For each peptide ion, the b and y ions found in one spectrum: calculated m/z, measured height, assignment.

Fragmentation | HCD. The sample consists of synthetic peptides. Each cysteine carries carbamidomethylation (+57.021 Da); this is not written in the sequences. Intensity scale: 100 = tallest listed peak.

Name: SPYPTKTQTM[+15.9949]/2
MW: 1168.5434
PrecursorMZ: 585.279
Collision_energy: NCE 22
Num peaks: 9
166.053 33 y1
185.092 25 b2
267.101 17 y2
348.155 50 b3
411.705 17 y7^2
493.237 83 y8^2
822.403 100 y7
985.466 17 y8
1004.505 8 b9

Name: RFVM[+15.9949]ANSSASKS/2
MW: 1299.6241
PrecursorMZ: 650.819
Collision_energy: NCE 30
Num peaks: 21
234.145 44 y2
304.177 3 b2
321.177 34 y3
368.184 11 b6^2
392.214 9 y4
403.245 8 b3
411.700 7 b7^2
455.216 3 b8^2
479.246 6 y5
490.735 2 b9^2
534.251 6 b10^2
550.281 11 b4
566.278 6 y6
598.298 7 b11^2
621.318 8 b5
735.361 16 b6
751.358 3 y8
822.393 15 b7
909.425 26 b8
980.462 86 b9
1067.494 100 b10

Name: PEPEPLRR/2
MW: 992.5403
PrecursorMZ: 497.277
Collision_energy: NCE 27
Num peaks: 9
175.119 7 y1
227.103 16 b2
271.182 4 y4^2
384.230 100 y6^2
448.751 6 y7^2
453.198 4 b4
541.357 10 y4
767.452 14 y6
819.436 5 b7

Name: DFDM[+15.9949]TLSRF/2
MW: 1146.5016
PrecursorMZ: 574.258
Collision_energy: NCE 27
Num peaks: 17
166.086 10 y1
263.103 47 b2
322.187 19 y2
378.130 46 b3
385.697 7 y6^2
409.219 73 y3
443.210 24 y7^2
491.719 8 b8^2
516.745 12 y8^2
522.303 53 y4
525.165 14 b4
623.351 88 y5
626.213 8 b5
739.297 3 b6
770.387 41 y6
885.413 100 y7
982.430 5 b8

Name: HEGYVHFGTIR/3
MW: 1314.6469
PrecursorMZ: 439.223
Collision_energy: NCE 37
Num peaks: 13
175.119 32 y1
267.109 40 b2
288.203 5 y2
324.130 15 b3
362.164 8 b6^2
365.703 22 y6^2
389.251 5 y3
446.272 62 y4
487.194 45 b4
586.262 43 b5
593.341 100 y5
730.399 30 y6
829.468 5 y7

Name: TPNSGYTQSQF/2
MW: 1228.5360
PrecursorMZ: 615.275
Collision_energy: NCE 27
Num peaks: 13
166.086 96 y1
199.108 9 b2
294.145 30 y2
313.151 5 b3
381.177 27 y3
400.183 13 b4
457.204 16 b5
610.283 10 y5
620.267 100 b6
721.315 62 b7
849.374 89 b8
936.406 33 b9
1064.464 32 b10

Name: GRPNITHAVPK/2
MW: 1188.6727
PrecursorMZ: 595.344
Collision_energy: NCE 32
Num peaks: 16
147.113 10 y1
214.130 4 b2
244.166 100 y2
343.234 6 y3
388.712 36 b7^2
414.271 1 y4
424.230 67 b8^2
473.764 20 b9^2
488.782 1 y9^2
522.291 1 b10^2
538.310 1 b5
639.357 6 b6
776.416 4 b7
847.453 16 b8
946.522 73 b9
976.557 3 y9